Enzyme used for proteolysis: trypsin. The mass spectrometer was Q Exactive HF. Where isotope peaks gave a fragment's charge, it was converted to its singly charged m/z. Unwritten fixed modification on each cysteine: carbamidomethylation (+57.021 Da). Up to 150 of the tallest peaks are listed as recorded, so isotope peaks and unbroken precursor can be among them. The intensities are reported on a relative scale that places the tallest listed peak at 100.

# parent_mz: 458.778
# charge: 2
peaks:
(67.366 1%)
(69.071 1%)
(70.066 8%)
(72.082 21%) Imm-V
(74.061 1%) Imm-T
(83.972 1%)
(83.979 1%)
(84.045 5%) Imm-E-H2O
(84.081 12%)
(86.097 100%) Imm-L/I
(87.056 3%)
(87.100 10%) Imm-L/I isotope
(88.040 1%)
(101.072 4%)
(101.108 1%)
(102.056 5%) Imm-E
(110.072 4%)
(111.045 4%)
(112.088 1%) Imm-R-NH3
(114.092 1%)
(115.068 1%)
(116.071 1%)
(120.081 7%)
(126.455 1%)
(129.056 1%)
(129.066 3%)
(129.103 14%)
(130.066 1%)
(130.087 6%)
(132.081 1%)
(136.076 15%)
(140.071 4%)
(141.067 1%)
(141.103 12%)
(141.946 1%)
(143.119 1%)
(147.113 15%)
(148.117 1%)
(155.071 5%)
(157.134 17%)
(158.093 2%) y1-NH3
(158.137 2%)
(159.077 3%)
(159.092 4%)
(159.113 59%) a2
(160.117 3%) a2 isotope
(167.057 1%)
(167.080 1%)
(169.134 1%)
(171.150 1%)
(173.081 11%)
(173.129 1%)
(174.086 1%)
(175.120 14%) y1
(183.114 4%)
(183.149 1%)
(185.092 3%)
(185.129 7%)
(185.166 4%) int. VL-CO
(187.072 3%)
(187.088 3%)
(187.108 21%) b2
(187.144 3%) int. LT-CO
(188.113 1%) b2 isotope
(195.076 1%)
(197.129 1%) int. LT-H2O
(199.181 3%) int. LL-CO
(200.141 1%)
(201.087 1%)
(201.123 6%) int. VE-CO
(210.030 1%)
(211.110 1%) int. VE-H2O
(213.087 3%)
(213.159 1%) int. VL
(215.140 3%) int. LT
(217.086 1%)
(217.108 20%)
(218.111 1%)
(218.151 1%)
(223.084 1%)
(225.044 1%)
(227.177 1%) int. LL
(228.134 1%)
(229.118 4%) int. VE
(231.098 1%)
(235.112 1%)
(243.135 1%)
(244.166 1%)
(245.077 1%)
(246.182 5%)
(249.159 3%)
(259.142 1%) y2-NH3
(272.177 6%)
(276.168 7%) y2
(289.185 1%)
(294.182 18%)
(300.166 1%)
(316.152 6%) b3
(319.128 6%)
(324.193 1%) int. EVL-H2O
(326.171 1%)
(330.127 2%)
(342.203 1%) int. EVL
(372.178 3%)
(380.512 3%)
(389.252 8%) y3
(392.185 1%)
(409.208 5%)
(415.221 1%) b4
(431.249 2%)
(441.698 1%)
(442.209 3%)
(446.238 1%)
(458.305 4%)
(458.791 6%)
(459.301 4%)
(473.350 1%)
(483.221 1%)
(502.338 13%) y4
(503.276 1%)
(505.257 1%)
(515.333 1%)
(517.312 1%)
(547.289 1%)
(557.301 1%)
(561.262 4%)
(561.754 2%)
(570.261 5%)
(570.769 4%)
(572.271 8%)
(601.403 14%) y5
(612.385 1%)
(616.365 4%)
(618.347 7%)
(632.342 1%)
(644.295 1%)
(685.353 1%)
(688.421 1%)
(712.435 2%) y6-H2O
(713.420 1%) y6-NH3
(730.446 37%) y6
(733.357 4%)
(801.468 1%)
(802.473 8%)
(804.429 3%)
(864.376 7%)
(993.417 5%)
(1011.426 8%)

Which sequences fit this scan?
SVEVLLTR
Estimated probability: 0.99
Alternative assignments: -

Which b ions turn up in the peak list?
b2, b3 and b4.

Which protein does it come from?
Coatomer subunit gamma (SMACR_05435, A0A8S8ZPL8), residues 527 to 534.

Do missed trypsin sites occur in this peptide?
No, none.

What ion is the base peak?
It is Imm-L/I at m/z 86.097: the immonium ion of leucine or isoleucine.